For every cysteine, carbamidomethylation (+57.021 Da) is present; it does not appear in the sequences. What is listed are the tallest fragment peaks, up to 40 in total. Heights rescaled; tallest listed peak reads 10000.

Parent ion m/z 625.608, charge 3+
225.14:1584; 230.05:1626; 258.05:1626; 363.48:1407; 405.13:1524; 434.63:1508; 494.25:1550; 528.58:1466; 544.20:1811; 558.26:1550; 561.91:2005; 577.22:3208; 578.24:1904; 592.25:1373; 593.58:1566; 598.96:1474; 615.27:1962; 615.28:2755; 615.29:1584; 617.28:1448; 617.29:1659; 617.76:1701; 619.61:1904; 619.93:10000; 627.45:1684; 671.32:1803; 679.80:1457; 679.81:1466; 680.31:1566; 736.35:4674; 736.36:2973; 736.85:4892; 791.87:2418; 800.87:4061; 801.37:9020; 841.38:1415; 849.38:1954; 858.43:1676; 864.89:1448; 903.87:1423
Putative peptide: CNELENERY(ph)EAIVR [90%]
Mods: phosphorylation on Y9; Formula: C74H120N23O30PS; Monoisotopic mass: 1873.8030 Da; Protein: Sodium channel and clathrin linker 1 (SCLT1, Q96NL6); Protein positions: 319-332; Species: Homo sapiens; Measured neutral mass: 1873.802 Da; Residues the ladder does not order: C1-N2, E7-R14
Assigned peaks:
258.05,b2-NH3
558.26,y8++
615.29,y9++
619.61,precursor-H2O+++
619.93,precursor-NH3+++
679.81,y10++
736.35,y11++
736.85,y11++ isotope
791.87,y12-H2O++
800.87,y12++
849.38,y13-NH3++

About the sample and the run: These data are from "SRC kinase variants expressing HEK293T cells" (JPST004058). The sample comes from Homo sapiens. Experimental condition: strain: HEK293T; material: cell lysate; extract: TiO2 phosphopeptide enrichment. The digestion used trypsin.